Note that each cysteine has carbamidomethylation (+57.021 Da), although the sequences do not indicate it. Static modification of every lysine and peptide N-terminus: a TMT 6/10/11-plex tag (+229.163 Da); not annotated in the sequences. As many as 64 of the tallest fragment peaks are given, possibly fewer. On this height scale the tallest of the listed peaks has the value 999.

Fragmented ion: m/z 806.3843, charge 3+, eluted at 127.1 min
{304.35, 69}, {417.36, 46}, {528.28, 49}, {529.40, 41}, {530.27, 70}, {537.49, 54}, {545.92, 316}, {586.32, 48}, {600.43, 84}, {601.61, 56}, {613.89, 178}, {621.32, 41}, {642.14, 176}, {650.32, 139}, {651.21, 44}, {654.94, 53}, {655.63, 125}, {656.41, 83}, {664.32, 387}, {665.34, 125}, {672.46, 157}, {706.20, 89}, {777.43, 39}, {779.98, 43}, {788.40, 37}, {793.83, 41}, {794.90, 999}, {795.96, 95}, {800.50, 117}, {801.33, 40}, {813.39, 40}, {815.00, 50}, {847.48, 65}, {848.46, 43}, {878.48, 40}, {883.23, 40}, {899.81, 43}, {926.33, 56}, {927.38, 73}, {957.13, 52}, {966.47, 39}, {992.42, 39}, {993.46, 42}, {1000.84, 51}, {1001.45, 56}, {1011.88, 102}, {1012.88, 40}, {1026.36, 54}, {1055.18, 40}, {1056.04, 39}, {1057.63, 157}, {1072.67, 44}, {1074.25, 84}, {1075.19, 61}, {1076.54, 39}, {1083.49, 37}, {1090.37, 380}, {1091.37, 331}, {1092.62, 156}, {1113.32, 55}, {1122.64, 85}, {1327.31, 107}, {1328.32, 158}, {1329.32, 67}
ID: ASMMYLENGTPDTAAM[Oxidation]ALER, probability 99%
Elemental formula: C98[13C]4H166N25[15N]O35S3
Monoisotopic mass: 2416.1276 Da
Error: +1.5 ppm
Intensity explained: 40%
Neutral mass: 2416.131 Da
Order not fixed by the main ion series: A1-M4, E7-G9, A15-A17, E19-R20
What each peak is: b10++ (664.32); y10 (1090.37); y10 iso1 (1091.37); y10++ (545.92); b9++ (613.89); b18++ (1057.63); b4 (650.32); b10-H2O++ or b10-NH3++ (655.63); p-H2O+++ (800.50); b10 (1327.31); y6 (706.20); b6 (926.33); b17++ (1000.84); b4 iso1 (651.21); y9 (993.46); b5 (813.39); y8 (878.48); y7 (777.43)

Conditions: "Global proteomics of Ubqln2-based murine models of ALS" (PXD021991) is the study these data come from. The study's record names Homo sapiens and Mus musculus. Urea lysis, reduction/alkylation, methanol-chloroform precipitation, LysC/trypsin digestion, TMT10-plex labelling, basic-pH reversed-phase fractionation (12 fractions), nanoLC C18 with SPS-MS3 on an Orbitrap Fusion. The sample: material: hippocampus; tmt channels: Ubqln2 knockout and wild type littermates mixed; method: TMT10-plex SPS-MS3, Orbitrap Fusion; fraction: 4. Digestion: trypsin. Fragmentation method: CID. Expect fragment mass errors of up to 0.5 m/z.